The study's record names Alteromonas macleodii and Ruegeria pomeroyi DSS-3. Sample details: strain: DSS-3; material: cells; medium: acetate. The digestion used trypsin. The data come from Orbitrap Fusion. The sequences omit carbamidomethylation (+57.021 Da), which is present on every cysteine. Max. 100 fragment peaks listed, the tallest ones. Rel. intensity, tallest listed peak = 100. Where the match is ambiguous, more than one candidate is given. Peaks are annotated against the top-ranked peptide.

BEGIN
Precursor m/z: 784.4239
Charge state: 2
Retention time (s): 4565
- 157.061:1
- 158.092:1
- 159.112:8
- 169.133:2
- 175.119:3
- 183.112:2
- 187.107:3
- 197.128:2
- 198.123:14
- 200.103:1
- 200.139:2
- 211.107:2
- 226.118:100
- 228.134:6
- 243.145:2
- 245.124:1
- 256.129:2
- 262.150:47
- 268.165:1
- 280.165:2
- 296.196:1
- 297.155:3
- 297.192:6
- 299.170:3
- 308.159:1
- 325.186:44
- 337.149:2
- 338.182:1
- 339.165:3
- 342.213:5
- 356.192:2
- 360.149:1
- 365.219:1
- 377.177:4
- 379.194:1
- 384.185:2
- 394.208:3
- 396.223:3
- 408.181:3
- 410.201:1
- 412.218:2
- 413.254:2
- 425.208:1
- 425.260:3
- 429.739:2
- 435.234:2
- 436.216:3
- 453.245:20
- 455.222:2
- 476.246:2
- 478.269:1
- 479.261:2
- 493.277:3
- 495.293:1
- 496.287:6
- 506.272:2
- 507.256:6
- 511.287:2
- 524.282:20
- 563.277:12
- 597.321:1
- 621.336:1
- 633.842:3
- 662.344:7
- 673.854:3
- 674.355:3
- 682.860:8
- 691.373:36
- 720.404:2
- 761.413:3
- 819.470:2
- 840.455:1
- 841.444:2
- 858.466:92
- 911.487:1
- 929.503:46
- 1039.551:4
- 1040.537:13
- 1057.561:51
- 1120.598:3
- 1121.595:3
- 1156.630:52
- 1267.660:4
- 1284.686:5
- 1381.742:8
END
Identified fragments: 175.119 y1 | 262.150 y2 | 377.177 y3 | 476.246 y4 | 563.277 y5 | 662.344 y6 | 761.413 y7 | 858.466 y8 | 429.739 y8^2 | 929.503 y9 | 1057.561 y10 | 1156.630 y11 | 1284.686 y12 | 1381.742 y13 | 691.373 y13^2 | 187.107 b2 | 412.218 b4 | 511.287 b5 | 158.092 y1-NH3 | 245.124 y2-NH3 | 360.149 y3-NH3 | 840.455 y8-H2O | 841.444 y8-NH3 | 911.487 y9-H2O | 1039.551 y10-H2O | 1040.537 y10-NH3 | 1267.660 y12-NH3 | 633.842 y12-H2O^2 | 682.860 y13-NH3^2 | 394.208 b4-H2O | 493.277 b5-H2O | 621.336 b6-H2O | 159.112 a2 | 169.133 internal-VP-CO | 197.128 internal-VP | 198.123 internal-PQ-CO | 200.103 internal-QA | 200.139 internal-QV-CO | 226.118 internal-PQ | 228.134 internal-QV | 268.165 internal-APV | 296.196 internal-PVV | 297.155 internal-QAP | 299.170 internal-VQA | 325.186 internal-VPQ | 356.192 internal-QVQ | 396.223 internal-VQAP | 453.245 internal-PQVQ | 524.282 internal-PQVQA | 597.321 internal-PVVSVD
Possible peptides:
#1 SVPQVQAPVVSVDSR - 0.99
Modified residues: none
Chemical formula: C67H114N20O23
Calculated mass: 1566.8366 Da
Precursor error: -2.1 ppm
Cleavages seen: 13 of 14
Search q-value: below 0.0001
Protein's organism: Ruegeria pomeroyi
Observed mass: 1566.833 Da